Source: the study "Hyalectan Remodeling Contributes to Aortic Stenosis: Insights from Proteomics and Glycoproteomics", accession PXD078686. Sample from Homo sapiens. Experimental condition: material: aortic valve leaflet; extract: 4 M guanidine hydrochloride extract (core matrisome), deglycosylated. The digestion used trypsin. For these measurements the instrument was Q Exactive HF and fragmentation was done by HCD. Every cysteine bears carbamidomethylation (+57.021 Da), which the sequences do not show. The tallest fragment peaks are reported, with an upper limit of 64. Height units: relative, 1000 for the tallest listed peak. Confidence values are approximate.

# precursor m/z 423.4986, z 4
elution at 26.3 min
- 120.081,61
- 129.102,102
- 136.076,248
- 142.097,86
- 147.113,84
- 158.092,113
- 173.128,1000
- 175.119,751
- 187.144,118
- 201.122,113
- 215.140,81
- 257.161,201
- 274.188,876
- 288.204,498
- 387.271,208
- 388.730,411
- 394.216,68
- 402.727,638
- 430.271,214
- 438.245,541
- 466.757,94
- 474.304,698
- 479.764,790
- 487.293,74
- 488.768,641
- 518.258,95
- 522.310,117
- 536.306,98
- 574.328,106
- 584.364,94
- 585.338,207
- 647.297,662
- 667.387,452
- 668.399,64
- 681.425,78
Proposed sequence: IVRPSNHATIQSIVR (prob. 0.99)
Mods: none
Molecular formula: C73H127N25O21
Calculated mass: 1689.9638 Da
Precursor error: +0.9 ppm
Explained intensity: 71%
From protein: Growth/differentiation factor 10 (GDF10, P55107)
Protein's organism: Homo sapiens
Fragment annotation: [(173.128, "int. SI-CO"), (274.188, "y(2)"), (479.764, "b(9)-H2O++"), (175.119, "y(1)"), (474.304, "y(4)"), (488.768, "b(9)++"), (402.727, "b(7)++"), (438.245, "b(8)++"), (667.387, "b(6)"), (387.271, "y(3)"), (585.338, "y(5)-NH3"), (257.161, "y(2)-NH3"), (187.144, "int. TI-CO"), (158.092, "y(1)-NH3"), (201.122, "int. SI"), (536.306, "b(10)-H2O++"), (215.140, "int. TI"), (394.216, "b(7)-NH3++")]